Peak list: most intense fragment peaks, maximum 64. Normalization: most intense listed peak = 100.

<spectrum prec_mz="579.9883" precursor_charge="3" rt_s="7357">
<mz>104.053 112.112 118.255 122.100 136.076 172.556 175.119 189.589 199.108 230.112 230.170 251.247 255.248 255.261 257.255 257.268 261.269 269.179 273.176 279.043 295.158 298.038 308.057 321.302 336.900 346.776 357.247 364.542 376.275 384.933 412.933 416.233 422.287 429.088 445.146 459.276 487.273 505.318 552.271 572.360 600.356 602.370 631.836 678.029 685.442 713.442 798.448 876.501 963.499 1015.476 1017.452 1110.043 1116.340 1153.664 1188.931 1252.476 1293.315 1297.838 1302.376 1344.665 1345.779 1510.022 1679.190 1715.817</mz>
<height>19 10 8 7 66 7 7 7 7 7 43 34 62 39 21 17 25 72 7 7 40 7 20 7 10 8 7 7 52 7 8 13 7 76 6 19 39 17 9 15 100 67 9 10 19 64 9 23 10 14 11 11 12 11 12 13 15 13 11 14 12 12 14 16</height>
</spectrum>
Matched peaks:
y1 +K(tmt) 376.275
y2 +E 505.318
y3 +P 602.370
b2 +(tmt)-GE 416.233
b3 +A 487.273
b4 +L 600.356
b5 +I 713.442
b6 +Y 876.501
b10-H2O 1344.665
a3 459.276
a4 572.360
a5 685.442
imm M 104.053
imm Y 136.076
intact tag 230.170
Proposed sequence: (tmt)-GEALIYMEPEK(tmt) (0.99)
Mods: a TMT 6/10/11-plex tag on the N-terminus and a TMT 6/10/11-plex tag on K11; Chemical formula: C73[13C]8H130N14[15N]2O23S; Precursor error: +0.4 ppm; Taxon: Cyprinodon variegatus; Order not shown by the fragments: G1-E2, M7-E8

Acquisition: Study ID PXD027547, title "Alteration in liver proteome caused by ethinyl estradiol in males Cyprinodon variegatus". In terms of species, the sample is from Cyprinodon variegatus. Conditions of this sample: run type: fraction series; material: liver; sex: male; TMT mix: 5 ethinyl estradiol 100 ng/L pools and 5 solvent control (DMSO) pools; time: 7 days exposure. Protease used: trypsin. The mass spectrometer was LTQ Orbitrap Elite.